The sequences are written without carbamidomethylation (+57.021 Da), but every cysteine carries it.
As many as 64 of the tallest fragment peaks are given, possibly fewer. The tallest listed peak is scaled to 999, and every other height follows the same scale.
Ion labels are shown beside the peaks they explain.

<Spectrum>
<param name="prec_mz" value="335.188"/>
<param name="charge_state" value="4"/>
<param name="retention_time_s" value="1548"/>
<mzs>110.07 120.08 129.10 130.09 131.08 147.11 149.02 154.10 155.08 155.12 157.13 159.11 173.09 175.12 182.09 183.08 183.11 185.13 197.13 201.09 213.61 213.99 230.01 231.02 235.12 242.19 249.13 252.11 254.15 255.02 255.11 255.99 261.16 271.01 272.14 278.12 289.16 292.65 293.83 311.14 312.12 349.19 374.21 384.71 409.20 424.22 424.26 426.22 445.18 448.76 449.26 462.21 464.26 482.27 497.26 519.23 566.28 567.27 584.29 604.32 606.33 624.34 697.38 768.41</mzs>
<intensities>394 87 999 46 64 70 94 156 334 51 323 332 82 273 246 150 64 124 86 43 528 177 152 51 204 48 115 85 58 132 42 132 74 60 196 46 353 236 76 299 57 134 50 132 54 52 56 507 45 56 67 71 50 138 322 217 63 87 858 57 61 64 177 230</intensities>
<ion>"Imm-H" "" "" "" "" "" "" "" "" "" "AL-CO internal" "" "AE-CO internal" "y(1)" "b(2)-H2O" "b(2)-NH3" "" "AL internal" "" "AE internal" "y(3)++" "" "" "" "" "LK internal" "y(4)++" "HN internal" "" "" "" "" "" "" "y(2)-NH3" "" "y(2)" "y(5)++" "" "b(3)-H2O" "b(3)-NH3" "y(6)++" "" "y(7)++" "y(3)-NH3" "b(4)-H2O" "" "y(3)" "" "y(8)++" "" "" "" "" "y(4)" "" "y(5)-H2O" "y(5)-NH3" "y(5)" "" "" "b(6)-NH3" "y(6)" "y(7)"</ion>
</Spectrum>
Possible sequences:
#1 QAELKALSAHNR	firm
Neutral mass: 1336.723 Da | Order not fixed by the main ion series: Q1-L4

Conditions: The specimen is from Homo sapiens. Protease for the digest: trypsin. Method used for fragmentation: HCD.